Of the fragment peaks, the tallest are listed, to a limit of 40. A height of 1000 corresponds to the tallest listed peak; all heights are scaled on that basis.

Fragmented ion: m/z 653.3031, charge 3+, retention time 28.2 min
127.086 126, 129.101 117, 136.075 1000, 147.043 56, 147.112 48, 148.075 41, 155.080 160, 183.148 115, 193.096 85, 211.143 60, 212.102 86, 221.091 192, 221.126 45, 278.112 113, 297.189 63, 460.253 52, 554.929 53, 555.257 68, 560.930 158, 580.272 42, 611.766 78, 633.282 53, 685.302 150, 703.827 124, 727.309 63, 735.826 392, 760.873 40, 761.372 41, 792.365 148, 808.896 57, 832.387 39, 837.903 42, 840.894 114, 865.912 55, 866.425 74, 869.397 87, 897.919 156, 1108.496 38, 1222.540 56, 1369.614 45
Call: YGGPLTFNAM(ox)EKEENNK
Certainty: 0.99
Modified residues: oxidation on M10 | Chemical formula: C84H128N22O30S | Calculated mass: 1956.8887 Da | Share of listed intensity explained: 87% | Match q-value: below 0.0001 | Protein match: FACT complex subunit SSRP1-A (hmg-4, P41848) | Location: 399-415 | Neutral mass: 1956.887 Da
Peak annotations: y1 +K 147.11; y5 633.28; y6 +K 761.37; y9 +AM(ox)E 1108.50; y10 +N 1222.54; y10++ 611.77; y11 +F 1369.61; y11++ 685.30; y12++ +T 735.83; y14++ +PL 840.89; y14+++ 560.93; y15++ +G 869.40; y16++ +G 897.92; b2 +YG 221.09; b3 +G 278.11; b14++ 792.37; y1-H2O 129.10; y12-CH4SO++ 703.83; y12-NH3++ 727.31; y14-CH4SO++ 808.90; y16-CH4SO++ 865.91; b8-H2O 832.39; a2 193.10; internal-GP-CO 127.09; internal-GP 155.08; internal-PL-CO 183.15; internal-PL 211.14; internal-GGP 212.10; immonium Y 136.08

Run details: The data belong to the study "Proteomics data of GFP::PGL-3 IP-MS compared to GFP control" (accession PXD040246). Taxonomy: Caenorhabditis elegans. Conditions of this sample: material: embryos; treatment: heat stress (26 °C); extract: GFP-Trap immunoprecipitation. enzyme=trypsin. How were the spectra acquired? On Orbitrap Exploris 480, using HCD.